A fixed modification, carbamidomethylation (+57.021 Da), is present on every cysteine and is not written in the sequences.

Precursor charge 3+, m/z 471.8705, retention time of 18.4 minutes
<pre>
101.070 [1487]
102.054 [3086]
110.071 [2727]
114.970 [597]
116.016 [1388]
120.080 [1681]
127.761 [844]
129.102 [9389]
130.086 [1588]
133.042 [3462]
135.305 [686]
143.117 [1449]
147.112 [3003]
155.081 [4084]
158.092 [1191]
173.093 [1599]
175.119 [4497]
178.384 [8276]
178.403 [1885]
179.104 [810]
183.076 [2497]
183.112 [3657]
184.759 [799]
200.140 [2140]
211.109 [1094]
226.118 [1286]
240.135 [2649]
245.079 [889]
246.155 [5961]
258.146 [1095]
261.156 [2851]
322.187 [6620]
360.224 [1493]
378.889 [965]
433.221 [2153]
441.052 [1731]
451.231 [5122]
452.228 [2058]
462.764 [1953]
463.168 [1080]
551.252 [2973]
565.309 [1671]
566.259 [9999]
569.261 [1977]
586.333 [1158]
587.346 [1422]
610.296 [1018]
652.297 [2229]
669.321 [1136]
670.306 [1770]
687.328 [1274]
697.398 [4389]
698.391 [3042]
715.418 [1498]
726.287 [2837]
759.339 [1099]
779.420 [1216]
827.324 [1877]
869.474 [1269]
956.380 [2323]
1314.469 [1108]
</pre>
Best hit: EAEKETCDEFR - 0.99
Modifications: only the fixed ones
Calculated monoisotopic mass: 1412.5878 Da
Error: +1.3 ppm
Bond coverage: 7 of 10
Protein match: Serine protease inhibitor Kazal-type 5 (SPINK5, Q9NQ38)
Residues whose order the peaks leave open: E1-K4
Explained peaks:
<pre>
101.070 [1487] "?"
102.054 [3086] "a1"
110.071 [2727] "?"
114.970 [597] "?"
116.016 [1388] "?"
120.080 [1681] "F immonium"
127.761 [844] "?"
129.102 [9389] "?"
130.086 [1588] "?"
133.042 [3462] "C(cam) immonium"
135.305 [686] "?"
143.117 [1449] "?"
147.112 [3003] "?"
155.081 [4084] "?"
158.092 [1191] "y1-NH3"
173.093 [1599] "a2"
175.119 [4497] "y1"
178.384 [8276] "?"
178.403 [1885] "?"
179.104 [810] "?"
183.076 [2497] "b2-H2O"
183.112 [3657] "?"
184.759 [799] "?"
200.140 [2140] "?"
211.109 [1094] "?"
226.118 [1286] "y3++"
240.135 [2649] "?"
245.079 [889] "?"
246.155 [5961] "?"
258.146 [1095] "?"
261.156 [2851] "?"
322.187 [6620] "y2"
360.224 [1493] "?"
378.889 [965] "?"
433.221 [2153] "y3-H2O"
441.052 [1731] "?"
451.231 [5122] "y3"
452.228 [2058] "?"
462.764 [1953] "?"
463.168 [1080] "?"
551.252 [2973] "?"
565.309 [1671] "?"
566.259 [9999] "y4"
569.261 [1977] "b5-H2O"
586.333 [1158] "?"
587.346 [1422] "?"
610.296 [1018] "?"
652.297 [2229] "?"
669.321 [1136] "?"
670.306 [1770] "b6-H2O"
687.328 [1274] "?"
697.398 [4389] "?"
698.391 [3042] "?"
715.418 [1498] "?"
726.287 [2837] "y5"
759.339 [1099] "?"
779.420 [1216] "?"
827.324 [1877] "y6"
869.474 [1269] "?"
956.380 [2323] "y7"
1314.469 [1108] "?"
</pre>

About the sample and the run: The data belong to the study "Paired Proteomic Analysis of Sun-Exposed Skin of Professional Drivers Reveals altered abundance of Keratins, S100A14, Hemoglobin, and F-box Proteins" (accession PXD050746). The sample derives from Homo sapiens. Sample conditions: material: facial skin (microdermabrasion sample). Peptides were produced with trypsin as the protease. The measurements used Orbitrap Fusion Lumos as the mass spectrometer and HCD for fragmentation.